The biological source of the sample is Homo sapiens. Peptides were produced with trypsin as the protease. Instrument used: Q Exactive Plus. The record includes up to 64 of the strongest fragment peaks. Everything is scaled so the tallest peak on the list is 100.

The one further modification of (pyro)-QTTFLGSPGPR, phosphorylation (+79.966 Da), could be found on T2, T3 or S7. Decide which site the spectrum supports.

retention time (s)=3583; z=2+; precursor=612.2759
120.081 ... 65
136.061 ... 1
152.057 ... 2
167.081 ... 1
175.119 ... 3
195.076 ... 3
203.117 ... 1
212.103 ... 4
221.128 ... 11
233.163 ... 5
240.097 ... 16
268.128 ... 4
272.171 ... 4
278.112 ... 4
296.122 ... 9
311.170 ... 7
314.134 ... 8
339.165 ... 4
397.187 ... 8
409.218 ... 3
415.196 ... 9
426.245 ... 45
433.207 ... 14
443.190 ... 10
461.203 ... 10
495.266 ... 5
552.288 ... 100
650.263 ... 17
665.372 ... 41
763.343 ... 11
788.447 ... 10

ion(s): b4 at 461.203, y6 at 650.263 and y7 at 763.343 | fits: S7 | does not fit: T3. A fit to b4 at 461.203, y6 at 650.263 and y7 at 763.343 is obtained with S7 and not with T2. Modified at S7: (pyro)-QTTFLGS(ph)PGPR.

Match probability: 0.99
Assigned peaks: 120.081 is immonium F | 175.119 is y1 | 195.076 is b2-18 | 272.171 is y2 | 296.122 is b3-18 | 314.134 is b3 | 409.218 is y4-17 | 426.245 is y4 | 433.207 is a4 | 443.190 is b4-18 | 461.203 is b4 | 495.266 is y5-98 | 552.288 is y6-98 | 650.263 is y6 | 665.372 is y7-98 | 763.343 is y7